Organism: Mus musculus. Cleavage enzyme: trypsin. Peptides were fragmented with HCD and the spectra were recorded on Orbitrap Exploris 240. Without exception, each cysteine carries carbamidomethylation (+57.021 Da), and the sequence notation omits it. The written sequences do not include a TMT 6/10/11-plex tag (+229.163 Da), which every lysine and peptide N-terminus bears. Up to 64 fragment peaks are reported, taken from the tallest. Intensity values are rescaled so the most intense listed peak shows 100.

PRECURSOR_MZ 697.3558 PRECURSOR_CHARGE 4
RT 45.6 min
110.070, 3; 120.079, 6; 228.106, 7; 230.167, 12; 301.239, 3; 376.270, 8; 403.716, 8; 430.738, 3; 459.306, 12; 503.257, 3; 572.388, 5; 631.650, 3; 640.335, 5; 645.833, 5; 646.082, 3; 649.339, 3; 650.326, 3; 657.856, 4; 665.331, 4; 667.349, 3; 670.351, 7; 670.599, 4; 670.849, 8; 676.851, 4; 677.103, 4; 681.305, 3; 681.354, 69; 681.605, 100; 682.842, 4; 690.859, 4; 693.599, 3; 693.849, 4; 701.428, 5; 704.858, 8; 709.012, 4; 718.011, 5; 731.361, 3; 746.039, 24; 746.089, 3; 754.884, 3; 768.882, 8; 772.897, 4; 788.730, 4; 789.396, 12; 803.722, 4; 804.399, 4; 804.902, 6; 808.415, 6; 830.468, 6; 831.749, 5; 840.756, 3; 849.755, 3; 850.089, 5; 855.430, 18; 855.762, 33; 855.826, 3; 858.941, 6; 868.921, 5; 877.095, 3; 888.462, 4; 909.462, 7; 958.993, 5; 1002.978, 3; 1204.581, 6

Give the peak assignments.
mz,ion
376.270,y1
804.902,y11^2
503.257,b3
650.326,b4
403.716,b5^2
640.335,b10^2
704.858,b11^2
768.882,b12^2
804.399,b13^2
868.921,b14^2
631.650,b15^3
459.306,y2-CH4SO
572.388,y3-CH4SO
701.428,y4-CH4SO
830.468,y5-CH4SO
772.897,y11-CH4SO^2
789.396,b5-NH3
888.462,b6-NH3
1002.978,b16-NH3^2
681.354,prec-CH4SO^4
120.079,immonium F
230.167,intact tag
681.605,prec-CH4SO^4 isotope

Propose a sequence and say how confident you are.
EGSFRVTTATEQAEREEIM[+15.9949]K (secure)